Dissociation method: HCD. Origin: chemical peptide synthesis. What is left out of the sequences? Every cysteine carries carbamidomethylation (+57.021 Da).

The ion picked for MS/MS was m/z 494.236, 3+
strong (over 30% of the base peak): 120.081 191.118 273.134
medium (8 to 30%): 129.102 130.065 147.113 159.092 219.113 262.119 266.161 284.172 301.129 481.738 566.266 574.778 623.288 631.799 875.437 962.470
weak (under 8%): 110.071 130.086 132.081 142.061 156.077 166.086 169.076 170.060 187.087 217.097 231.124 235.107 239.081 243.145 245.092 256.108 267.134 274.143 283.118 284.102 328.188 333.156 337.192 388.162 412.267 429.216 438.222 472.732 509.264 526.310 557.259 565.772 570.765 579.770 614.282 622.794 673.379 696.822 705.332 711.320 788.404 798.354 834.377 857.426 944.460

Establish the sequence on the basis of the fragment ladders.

Neutral precursor mass: 1479.686 Da, from m/z 494.236 at charge 3+.

y fragments, read from the C-terminus, starting with one water and one proton (19.018):
y1 147.113: +128.095 = K
y2 284.172: +137.059 = H
y3 412.267: +128.095 = K
y4 526.310: +114.043 = N
y5 673.379: +147.069 = F
y6 788.404: +115.025 = D
y7 875.437: +87.033 = S
y8 962.470: +87.033 = S
From the final y ion to the whole peptide (MH+): 518.22 = a gap, left open

From the N-terminus, the b series, with one proton (1.007) as its origin:
b2 219.113: +218.106 = maybe A + F; order not shown
b3 333.156: +114.043 = N

The complement of y 962.470 lies 186.07 from b 333.156: W

These steps get as far as (218.106 Da)NWSSDFNKHK, leaving the gaps open.

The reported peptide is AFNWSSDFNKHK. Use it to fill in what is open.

218.106 = AF (calculated 218.106)
Its calculated mass is 1479.690 Da, and the precursor gives 1479.686.

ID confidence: very high
Ion assignments:
* 147.113 = y1
* 284.172 = y2
* 412.267 = y3
* 526.310 = y4
* 673.379 = y5
* 337.192 = y5++
* 788.404 = y6
* 875.437 = y7
* 438.222 = y7++
* 962.470 = y8
* 481.738 = y8++
* 574.778 = y9++
* 631.799 = y10++
* 705.332 = y11++
* 219.113 = b2
* 333.156 = b3
* 129.102 = y1-H2O
* 130.086 = y1-NH3
* 266.161 = y2-H2O
* 857.426 = y7-H2O
* 429.216 = y7-H2O++
* 944.460 = y8-H2O
* 472.732 = y8-H2O++
* 565.772 = y9-H2O++
* 566.266 = y9-NH3++
* 622.794 = y10-H2O++
* 623.288 = y10-NH3++
* 696.822 = y11-NH3++
* 191.118 = a2
* 243.145 = internal-NK
* 262.119 = internal-FN
* 273.134 = internal-NW-CO
* 301.129 = internal-NW
* 388.162 = internal-NWS
* 110.071 = imm(H)
* 120.081 = imm(F)
* 159.092 = imm(W)